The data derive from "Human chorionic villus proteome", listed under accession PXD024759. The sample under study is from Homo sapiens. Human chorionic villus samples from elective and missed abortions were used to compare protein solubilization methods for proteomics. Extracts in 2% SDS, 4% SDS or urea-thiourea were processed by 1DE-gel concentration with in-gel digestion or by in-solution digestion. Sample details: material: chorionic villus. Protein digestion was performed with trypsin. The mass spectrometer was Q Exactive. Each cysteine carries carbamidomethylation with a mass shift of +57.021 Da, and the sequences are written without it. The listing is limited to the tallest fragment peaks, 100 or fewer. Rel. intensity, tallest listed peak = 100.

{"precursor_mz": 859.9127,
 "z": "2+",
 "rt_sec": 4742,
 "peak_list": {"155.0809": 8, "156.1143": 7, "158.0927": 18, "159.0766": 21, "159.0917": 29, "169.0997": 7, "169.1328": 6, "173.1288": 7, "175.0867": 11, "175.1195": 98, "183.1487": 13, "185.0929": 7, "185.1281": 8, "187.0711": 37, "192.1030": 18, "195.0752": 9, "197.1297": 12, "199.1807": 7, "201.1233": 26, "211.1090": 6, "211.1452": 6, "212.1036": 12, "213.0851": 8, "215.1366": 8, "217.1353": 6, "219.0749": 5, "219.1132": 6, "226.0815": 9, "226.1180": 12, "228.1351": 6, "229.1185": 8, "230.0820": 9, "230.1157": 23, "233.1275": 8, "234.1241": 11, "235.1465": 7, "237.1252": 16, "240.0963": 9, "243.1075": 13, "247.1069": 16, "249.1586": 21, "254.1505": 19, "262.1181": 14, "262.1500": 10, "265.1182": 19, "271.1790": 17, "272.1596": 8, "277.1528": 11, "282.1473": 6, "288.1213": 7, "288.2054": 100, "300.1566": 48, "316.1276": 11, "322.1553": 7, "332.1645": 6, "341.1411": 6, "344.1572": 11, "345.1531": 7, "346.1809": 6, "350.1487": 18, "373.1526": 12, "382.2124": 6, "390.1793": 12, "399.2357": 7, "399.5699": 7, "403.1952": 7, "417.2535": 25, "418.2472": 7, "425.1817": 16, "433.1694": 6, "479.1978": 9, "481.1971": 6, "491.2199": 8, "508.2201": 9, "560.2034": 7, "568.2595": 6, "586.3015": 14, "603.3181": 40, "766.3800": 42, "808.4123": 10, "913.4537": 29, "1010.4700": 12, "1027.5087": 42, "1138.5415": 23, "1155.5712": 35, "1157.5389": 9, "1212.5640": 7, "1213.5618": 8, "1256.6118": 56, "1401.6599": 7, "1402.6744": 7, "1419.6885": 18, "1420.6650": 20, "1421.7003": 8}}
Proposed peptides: {"ADIYTQNFYWELR": 0.99}
Elemental formula: C81H111N19O23
Bonds covered: 11 of 12
Protein's organism: Homo sapiens
Measured neutral mass: 1717.811 Da
Labelled peaks: y2 (288.2054) | y1 (175.1195) | y9 (1256.6118) | b3 (300.1566) | y5 (766.3800) | y7 (1027.5087) | y4 (603.3181) | b2 (187.0711) | y8 (1155.5712) | y6 (913.4537) | imm. W (159.0917) | DI-CO internal (201.1233) | y3 (417.2535) | y8-NH3 (1138.5415) | TQ internal (230.1157) | a2 (159.0766) | YT internal (265.1182) | y1-NH3 (158.0927) | YW internal (350.1487) | y10 (1419.6885) | y2-NH3 (271.1790) | YT-H2O internal (247.1069) | NFY internal (425.1817) | YT-CO internal (237.1252) | y4-NH3 (586.3015) | NF internal (262.1181) | QN internal (243.1075) | y7-NH3 (1010.4700) | TQ-H2O internal (212.1036) | QNF internal (390.1793) | TQN internal (344.1572) | NF-CO internal (234.1241) | YWE internal (479.1978) | DI internal (229.1185) | a3 (272.1596) | YW-CO internal (322.1553) | y10-H2O 13C (1402.6744) | y10-H2O (1401.6599) | y3-H2O (399.2357) | b3-H2O (282.1473)